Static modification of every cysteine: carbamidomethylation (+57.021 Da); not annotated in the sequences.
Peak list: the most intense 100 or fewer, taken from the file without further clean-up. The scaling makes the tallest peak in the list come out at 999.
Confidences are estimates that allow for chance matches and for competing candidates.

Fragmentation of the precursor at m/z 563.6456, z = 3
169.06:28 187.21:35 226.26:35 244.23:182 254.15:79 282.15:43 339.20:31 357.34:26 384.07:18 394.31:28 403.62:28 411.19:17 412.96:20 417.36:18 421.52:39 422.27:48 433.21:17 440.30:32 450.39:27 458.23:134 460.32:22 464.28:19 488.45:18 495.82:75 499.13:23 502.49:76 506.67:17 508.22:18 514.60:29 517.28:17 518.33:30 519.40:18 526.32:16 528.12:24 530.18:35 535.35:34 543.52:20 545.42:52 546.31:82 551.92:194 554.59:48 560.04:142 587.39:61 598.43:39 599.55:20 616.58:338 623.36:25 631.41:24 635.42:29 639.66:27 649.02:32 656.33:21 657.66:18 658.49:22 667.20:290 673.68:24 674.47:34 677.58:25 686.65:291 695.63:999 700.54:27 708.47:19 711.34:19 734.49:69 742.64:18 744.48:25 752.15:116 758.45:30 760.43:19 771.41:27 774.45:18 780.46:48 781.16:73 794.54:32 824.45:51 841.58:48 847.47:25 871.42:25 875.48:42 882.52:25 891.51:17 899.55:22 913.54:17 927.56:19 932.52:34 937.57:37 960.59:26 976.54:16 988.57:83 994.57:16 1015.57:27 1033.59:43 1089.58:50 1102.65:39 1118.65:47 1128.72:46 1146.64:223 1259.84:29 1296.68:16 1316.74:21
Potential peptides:
- EGIGTLDRLFETLPK, probability 99%
Molecular formula: C76H125N19O24
Share of listed intensity explained: 56%
Cleavages seen: 10 of 14
Measured neutral mass: 1687.915 Da
Order taken from the database: G4-T5, E11-L13, P14-K15
Matched peaks:
y12++	695.63
y10++ or b11++	616.58
y12-H2O++	686.65
y11++ or b12++	667.20
b10++	551.92
y2	244.23
y9++	560.04
b5	458.23
y13++	752.15
y8++	502.49
y6	734.49
y5	587.39
b8-H2O	824.45
y14++	780.46
y9	1118.65
b3-H2O	282.15
b10	1102.65
b9-H2O	937.57
b2	187.21
b2-H2O	169.06
y7	847.47

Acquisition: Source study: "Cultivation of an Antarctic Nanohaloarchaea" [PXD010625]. Sample details: run type: fraction series; organism: Candidatus Nanohaloarchaeum antarcticus with Halorubrum lacusprofundi (enrichment co-culture); material: cells (whole cell protein extract); extract: SDS-PAGE gel slice, in-gel trypsin digest; fraction: gel slice 52-95 kDa. Cleaved with trypsin. Instrument used: Orbitrap Fusion Lumos. Expect fragment mass errors of up to 0.5 m/z.